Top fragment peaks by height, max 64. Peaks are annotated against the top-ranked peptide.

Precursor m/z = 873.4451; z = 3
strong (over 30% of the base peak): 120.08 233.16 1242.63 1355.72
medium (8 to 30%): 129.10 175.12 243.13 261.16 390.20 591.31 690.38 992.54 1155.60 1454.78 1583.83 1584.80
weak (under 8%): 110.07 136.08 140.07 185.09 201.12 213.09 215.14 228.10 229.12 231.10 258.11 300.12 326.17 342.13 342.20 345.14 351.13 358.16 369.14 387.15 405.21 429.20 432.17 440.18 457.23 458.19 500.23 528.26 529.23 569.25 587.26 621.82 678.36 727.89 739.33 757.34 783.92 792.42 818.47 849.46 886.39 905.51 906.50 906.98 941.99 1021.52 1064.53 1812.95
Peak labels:
immonium F	120.08
immonium Y	136.08
y1	175.12
int. IS	201.12
int. ET-18	213.09
int. IE-28	215.14
int. DL	229.12
int. ET	231.10
a2	233.16
int. IE	243.13
int. AAD	258.11
b2	261.16
int. LEV	342.20
int. SAAD	345.14
int. DLE	358.16
b3	390.20
y3	405.21
int. ADLE	429.20
int. DLEV	457.23
y5	591.31
y11^2	621.82
y12^2	678.36
y6	690.38
y13^2	727.89
y14^2	792.42
y7	818.47
y8	905.51
y17^2	941.99
y9	992.54
y10	1155.60
y11	1242.63
y12	1355.72
y13	1454.78
y14	1583.83
Likeliest peptide: FIETSSAADLEVISYSSKVSVTER
Probability correct: 99%
Chemical formula: C114H184N28O42
Intensity explained: 79%
Measured neutral mass: 2617.313 Da

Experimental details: Recorded for this sample: run type: standard. The fragmentation method was HCD. These are synthetic peptides, not a digest.